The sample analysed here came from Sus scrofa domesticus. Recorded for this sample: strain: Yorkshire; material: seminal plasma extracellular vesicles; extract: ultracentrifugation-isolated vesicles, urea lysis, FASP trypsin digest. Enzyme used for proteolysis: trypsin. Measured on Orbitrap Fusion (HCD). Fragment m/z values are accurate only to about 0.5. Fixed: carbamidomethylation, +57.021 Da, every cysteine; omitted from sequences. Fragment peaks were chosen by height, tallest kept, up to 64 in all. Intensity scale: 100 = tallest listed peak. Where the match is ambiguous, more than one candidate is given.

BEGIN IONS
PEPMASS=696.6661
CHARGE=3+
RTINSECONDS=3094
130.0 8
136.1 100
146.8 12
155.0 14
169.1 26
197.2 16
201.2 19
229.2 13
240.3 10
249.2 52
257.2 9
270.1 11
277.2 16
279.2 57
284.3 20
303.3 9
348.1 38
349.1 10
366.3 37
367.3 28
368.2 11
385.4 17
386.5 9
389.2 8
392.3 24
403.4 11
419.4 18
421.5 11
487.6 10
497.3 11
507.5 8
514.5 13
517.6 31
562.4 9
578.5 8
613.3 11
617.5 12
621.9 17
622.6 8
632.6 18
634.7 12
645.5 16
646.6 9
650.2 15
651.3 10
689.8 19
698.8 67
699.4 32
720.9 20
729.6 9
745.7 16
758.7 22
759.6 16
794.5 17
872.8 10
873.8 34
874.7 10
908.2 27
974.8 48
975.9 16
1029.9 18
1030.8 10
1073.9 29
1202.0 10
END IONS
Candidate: YN[Deamidated]SMPVPGPN[Deamidated]GTILMETHK
Confidence: near certain, 98%
PTMs: deamidation on N2 and deamidation on N10; Molecular formula: C91H142N22O30S2; Calculated mass: 2086.9704 Da; Share of listed intensity explained: 33%; Stretches of unproven order: Y1-N2, P5-V6, G8-L14, H18-K19
Identified fragments: y2 = 284.3, y3 = 385.4, y4 = 514.5, y5 = 645.5, y12++ = 650.2, y13++ = 698.8, b2 = 279.2, b3 = 366.3, b4 = 497.3, b4++ = 249.2, Imm-Y = 136.1, y5 13C = 646.6